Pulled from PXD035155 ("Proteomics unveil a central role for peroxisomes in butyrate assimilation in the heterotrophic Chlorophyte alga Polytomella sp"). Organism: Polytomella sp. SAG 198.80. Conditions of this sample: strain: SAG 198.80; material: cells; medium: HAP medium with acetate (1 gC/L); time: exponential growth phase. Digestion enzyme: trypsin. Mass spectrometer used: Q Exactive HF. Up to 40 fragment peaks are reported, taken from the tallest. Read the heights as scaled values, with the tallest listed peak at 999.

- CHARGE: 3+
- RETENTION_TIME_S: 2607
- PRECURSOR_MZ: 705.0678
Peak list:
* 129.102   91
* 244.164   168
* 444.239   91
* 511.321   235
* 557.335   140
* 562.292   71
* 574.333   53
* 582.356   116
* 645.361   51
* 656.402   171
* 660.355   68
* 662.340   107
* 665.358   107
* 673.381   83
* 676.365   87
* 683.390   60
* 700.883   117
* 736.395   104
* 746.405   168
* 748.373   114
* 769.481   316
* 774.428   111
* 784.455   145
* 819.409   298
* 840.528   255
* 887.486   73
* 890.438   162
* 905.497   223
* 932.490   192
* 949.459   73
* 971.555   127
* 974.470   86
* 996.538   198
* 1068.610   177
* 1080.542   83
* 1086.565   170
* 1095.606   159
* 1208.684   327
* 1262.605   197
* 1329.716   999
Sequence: KVIGPFAAPDVIHWAPGLPK - 99%
Formula: C103H157N25O23 | Precursor error: -3.2 ppm | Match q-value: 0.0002 | Protein: Acetyl-coenzyme A synthetase (PPAR00522_LOCUS11893, A0A6U0VSC6) | Protein positions: 607-626
Fragment annotation: y12 at 1329.716, b12 at 1208.684, y5 at 511.321, y8 at 905.497, b10 at 996.538, y2 at 244.164, b11 at 1095.606, b8 at 784.455, y13²⁺ at 700.883, y6 at 582.356, internal PDVIHW at 748.373, y12²⁺ at 665.358, y14²⁺ at 736.395, y1-H2O at 129.102, b13²⁺ at 673.381, internal PDVIH at 562.292